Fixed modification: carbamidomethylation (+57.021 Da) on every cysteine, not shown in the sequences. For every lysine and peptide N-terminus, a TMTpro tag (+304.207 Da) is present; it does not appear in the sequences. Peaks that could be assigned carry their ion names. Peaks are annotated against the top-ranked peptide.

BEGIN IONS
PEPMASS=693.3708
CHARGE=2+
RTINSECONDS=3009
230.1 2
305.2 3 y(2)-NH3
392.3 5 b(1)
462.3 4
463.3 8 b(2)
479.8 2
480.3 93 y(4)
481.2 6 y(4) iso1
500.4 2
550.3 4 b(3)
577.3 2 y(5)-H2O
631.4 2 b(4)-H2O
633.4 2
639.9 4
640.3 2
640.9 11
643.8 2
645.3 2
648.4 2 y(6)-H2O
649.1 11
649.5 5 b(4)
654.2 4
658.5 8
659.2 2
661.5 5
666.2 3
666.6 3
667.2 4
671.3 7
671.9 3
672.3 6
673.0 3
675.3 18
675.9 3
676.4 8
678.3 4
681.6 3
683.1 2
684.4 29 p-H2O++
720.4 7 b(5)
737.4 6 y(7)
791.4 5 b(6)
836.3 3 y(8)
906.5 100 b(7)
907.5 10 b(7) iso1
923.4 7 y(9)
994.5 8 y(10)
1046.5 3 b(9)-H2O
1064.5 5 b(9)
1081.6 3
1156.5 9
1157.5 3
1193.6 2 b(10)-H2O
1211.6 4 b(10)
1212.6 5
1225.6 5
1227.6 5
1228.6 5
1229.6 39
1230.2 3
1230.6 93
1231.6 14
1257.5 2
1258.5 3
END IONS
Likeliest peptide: SASVAADGTFR (secure, 99%)
Molecular formula: C53[13C]7H97N15[15N]2O20; Calculated monoisotopic mass: 1384.7271 Da; Mass error: -0.1 ppm; Matched intensity: 50%; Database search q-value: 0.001; From protein: Ig-like domain repeat protein (KY5_5117, A0A291QFC0); Residues: 553-563; Precursor neutral mass: 1384.727 Da; Order taken from the database: G8-T9

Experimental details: Species of origin: Streptomyces formicae. Conditions of this sample: material: whole-cell biomass; medium: SFM agar; time: 5 days growth. Digestion protease: trypsin. The instrument in this experiment was Orbitrap Eclipse; ions were fragmented by CID. MS2 resolution: low (0.5 m/z tolerance).